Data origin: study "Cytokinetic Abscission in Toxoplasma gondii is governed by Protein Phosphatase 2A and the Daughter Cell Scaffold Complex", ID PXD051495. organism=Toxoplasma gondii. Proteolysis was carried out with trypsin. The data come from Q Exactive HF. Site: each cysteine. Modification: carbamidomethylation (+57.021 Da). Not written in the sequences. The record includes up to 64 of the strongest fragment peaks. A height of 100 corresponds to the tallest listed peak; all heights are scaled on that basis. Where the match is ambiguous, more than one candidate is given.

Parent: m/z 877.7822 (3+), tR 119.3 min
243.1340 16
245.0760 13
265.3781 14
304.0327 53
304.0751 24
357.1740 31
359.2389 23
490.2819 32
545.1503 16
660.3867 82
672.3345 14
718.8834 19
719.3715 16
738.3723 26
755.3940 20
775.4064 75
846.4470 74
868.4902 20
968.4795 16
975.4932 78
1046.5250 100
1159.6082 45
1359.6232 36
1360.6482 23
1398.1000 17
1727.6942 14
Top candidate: IENVEGLVNFDEILAEADGIMIAR
ID confidence: very strong, 99%
Other candidates: none
PTMs: none; Elemental formula: C115H187N29O39S; Theoretical neutral mass: 2630.3262 Da; Backbone bonds with an ion: 12 of 23; Source protein: Pyruvate kinase (PYKI, A0A125YPV4); Protein's organism: Toxoplasma gondii; Measured neutral mass: 2630.325 Da
Peak annotations: 1046.5250: y10 | 660.3867: y6 | 975.4932: y9 | 775.4064: y7 | 846.4470: y8 | 1159.6082: y11 | 1359.6232: b12 | 490.2819: y4 | 357.1740: b3 | 738.3723: b7-NH3 | 359.2389: y3 | 755.3940: b7 | 243.1340: b2 | 245.0760: int DE